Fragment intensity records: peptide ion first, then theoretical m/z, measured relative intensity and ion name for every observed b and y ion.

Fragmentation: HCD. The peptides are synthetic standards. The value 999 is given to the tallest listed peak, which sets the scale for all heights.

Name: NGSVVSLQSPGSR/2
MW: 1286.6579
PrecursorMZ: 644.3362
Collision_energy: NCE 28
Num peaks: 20
172.072 140 b2
175.119 20 y1
259.104 220 b3
319.172 20 y3
358.172 210 b4
416.225 260 y4
457.241 100 b5
465.754 30 y9 2+
503.257 350 y5
515.288 20 y10 2+
544.273 30 b6
631.316 370 y6
657.357 20 b7
744.400 240 y7
785.415 20 b8
831.432 999 y8
872.447 20 b9
930.500 809 y9
1029.569 220 y10
1116.601 50 y11

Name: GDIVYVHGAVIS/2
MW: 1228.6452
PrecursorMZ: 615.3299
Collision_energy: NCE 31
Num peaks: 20
106.050 160 y1
110.071 60 imm(H)
173.056 40 b2
219.134 390 y2
286.140 420 b3
385.208 130 b4
421.214 20 b8 2+
456.732 30 b9 2+
506.267 20 b10 2+
548.271 70 b5
583.320 130 y6
647.340 60 b6
682.388 60 y7
784.399 120 b7
841.420 90 b8
845.452 220 y8
912.457 669 b9
944.520 200 y9
1011.526 999 b10
1124.610 60 b11

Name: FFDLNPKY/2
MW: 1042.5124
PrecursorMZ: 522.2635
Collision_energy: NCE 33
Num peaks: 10
182.081 130 y1
295.144 180 b2
310.176 170 y2
407.229 989 y3
410.171 270 b3
521.272 160 y4
634.356 260 y5
637.298 30 b5
749.383 999 y6
896.451 500 y7

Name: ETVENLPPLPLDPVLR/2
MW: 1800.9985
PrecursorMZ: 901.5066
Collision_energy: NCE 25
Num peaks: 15
175.119 20 y1
330.166 20 b3
459.209 30 b4
484.324 130 y4
558.842 480 y10 2+
573.251 60 b5
599.351 20 y5
686.336 310 b6
783.388 20 b7
809.488 180 y7
993.525 30 b9
1019.625 80 y9
1116.678 999 y10
1229.762 30 y11
1343.805 30 y12

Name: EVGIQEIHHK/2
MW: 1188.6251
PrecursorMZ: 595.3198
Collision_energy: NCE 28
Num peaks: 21
147.113 170 y1
229.118 260 b2
284.172 410 y2
286.140 330 b3
396.212 140 y6 2+
399.224 80 b4
421.231 340 y3
452.754 90 y7 2+
481.264 999 y8 2+
522.267 70 b9 2+
527.282 50 b5
530.799 240 y9 2+
534.315 230 y4
656.325 50 b6
663.357 430 y5
769.409 50 b7
791.416 969 y6
904.500 110 y7
906.468 110 b8
961.521 929 y8
1043.527 130 b9

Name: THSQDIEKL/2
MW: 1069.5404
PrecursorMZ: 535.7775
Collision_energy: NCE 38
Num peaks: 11
132.102 60 y1
239.114 999 b2
260.197 380 y2
326.146 170 b3
389.239 100 y3
454.204 60 b4
485.254 50 y8 2+
569.231 519 b5
682.315 180 b6
811.358 130 b7
832.441 190 y7

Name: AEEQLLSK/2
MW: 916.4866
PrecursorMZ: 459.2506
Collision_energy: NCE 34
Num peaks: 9
147.113 317 y1
201.087 698 b2
234.145 999 y2
330.130 48 b3
347.229 602 y3
460.313 396 y4
588.372 190 y5
717.414 777 y6
846.457 174 y7

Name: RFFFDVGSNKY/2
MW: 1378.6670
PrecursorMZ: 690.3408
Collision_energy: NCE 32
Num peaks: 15
182.081 90 y1
304.177 20 b2
310.176 200 y2
424.219 30 y3
451.245 70 b3
511.251 20 y4
568.273 70 y5
598.314 130 b4
599.804 40 b10 2+
667.341 130 y6
713.341 999 b5
812.409 320 b6
869.430 330 b7
956.462 310 b8
1070.505 430 b9

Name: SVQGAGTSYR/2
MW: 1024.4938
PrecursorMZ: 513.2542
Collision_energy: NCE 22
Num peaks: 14
175.119 40 y1
187.108 360 b2
315.166 230 b3
338.182 30 y2
372.188 60 b4
420.204 999 y8 2+
425.214 100 y3
443.225 80 b5
469.738 50 y9 2+
526.262 60 y4
583.283 370 y5
654.321 140 y6
711.342 749 y7
839.401 549 y8

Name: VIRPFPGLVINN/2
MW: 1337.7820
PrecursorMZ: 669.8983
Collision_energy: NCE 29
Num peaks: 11
133.061 180 y1
213.160 90 b2
247.104 400 y2
360.188 130 y3
440.774 120 b8 2+
490.308 110 b9 2+
613.382 140 b5
767.456 120 b7
880.540 529 b8
979.609 999 b9
1092.693 370 b10

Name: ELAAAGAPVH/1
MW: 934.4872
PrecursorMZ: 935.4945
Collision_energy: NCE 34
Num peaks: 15
156.077 999 y1
243.134 50 b2
255.145 120 y2
314.171 100 b3
352.198 839 y3
385.208 60 b4
423.235 100 y4
456.245 20 b5
480.257 100 y5
513.267 100 b6
551.294 80 y6
584.304 50 b7
622.331 40 y7
681.357 10 b8
693.368 20 y8

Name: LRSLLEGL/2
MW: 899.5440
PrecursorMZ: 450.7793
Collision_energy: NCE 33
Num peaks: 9
132.102 719 y1
189.123 779 y2
270.192 70 b2
357.224 60 b3
470.309 320 b4
583.393 669 b5
712.435 999 b6
769.457 539 b7
787.467 30 y7

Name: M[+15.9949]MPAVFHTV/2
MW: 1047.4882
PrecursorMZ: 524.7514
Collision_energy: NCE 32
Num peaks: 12
110.071 250 imm(H)
118.086 190 y1
219.134 140 y2
252.134 70 y4 2+
279.083 300 b2
356.193 420 y3
385.713 340 y7 2+
503.261 210 y4
602.330 160 y5
673.367 150 y6
770.420 999 y7
901.460 50 y8